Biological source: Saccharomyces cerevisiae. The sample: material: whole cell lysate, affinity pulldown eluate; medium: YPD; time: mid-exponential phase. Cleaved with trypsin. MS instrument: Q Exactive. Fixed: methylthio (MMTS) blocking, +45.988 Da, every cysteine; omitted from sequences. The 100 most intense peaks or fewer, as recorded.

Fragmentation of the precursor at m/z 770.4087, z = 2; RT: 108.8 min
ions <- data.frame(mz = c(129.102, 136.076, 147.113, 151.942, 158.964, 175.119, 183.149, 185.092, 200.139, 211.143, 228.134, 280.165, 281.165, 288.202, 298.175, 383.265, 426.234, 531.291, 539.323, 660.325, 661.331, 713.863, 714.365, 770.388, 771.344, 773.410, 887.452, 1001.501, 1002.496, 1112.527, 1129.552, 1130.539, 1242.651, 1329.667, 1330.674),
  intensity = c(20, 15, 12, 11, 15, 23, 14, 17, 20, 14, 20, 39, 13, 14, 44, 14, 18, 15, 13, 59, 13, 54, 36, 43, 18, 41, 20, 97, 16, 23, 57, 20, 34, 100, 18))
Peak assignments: y1+ (175.119) | a2+ (183.149) | internal-PS (185.092) | internal-NI-CO (200.139) | b2+ (211.143) | internal-NI (228.134) | b3-H2O+ (280.165) | y2+ (288.202) | b3+ (298.175) | internal-PSLQ (426.234) | y4+ (531.291) | b5+ (539.323) | y5+ (660.325) | y5+ isotope (661.331) | y12++ (713.863) | y12++ isotope (714.365) | y6+ (773.410) | y7+ (887.452) | y8+ (1001.501) | y8+ isotope (1002.496) | y9-NH3+ (1112.527) | y9+ (1129.552) | y10+ (1242.651) | y11+ (1329.667) | y11+ isotope (1330.674)
First choice: IPSLQNNIEENLR 99%
Modifications: none
Calculated mass: 1538.8053 Da
Bond coverage: 11 of 12
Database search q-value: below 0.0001
Taxon: Saccharomyces cerevisiae
Precursor neutral mass: 1538.803 Da
Order not shown by the fragments: E10-N11